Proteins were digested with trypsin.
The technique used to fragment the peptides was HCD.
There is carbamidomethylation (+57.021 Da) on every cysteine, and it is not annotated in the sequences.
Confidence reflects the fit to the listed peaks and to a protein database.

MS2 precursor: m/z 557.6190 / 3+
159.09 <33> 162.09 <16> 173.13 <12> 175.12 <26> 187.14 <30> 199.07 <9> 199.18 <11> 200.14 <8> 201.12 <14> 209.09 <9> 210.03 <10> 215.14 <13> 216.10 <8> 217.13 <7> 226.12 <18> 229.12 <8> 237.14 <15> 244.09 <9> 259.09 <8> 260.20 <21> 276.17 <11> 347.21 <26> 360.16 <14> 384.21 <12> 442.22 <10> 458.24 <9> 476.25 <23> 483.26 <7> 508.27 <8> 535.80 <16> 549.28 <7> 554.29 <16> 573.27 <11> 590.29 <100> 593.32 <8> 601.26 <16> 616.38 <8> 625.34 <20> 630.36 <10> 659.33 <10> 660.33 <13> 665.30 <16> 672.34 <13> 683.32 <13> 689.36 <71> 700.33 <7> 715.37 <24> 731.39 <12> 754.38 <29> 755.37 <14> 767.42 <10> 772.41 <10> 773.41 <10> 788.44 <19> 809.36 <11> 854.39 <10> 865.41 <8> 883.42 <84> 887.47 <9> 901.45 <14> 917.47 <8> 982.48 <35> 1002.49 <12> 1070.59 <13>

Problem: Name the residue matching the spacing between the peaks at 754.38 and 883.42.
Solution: The spacing of 129.04 matches glutamate (E), whose residue mass is 129.04.

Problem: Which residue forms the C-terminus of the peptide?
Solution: R, that is, arginine.

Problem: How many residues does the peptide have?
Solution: Residues: 15.

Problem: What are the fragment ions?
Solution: y5 590.29; b8 883.42; y6 689.36; b9 982.48; b7 754.38; y1 175.12; y3 347.21; y4 476.25; b6 625.34; y7 788.44; b5 554.29; int EV-CO 201.12; y6-NH3 672.34; y5-NH3 573.27; y2 276.17; b8++ 442.22; int NE 244.09; y4-H2O 458.24; y8 917.47; int EE 259.09; int NE-CO 216.10; b8-H2O 865.41; int EV 229.12; b4 483.26

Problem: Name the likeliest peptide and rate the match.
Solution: KPEQAAEEVVNEATR
Confidence in the match: 99%

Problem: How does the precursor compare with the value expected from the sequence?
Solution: A theoretical m/z of 557.6163 puts the error at +4.8 ppm.

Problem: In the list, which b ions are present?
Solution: b4, b5, b6, b7, b8 and b9.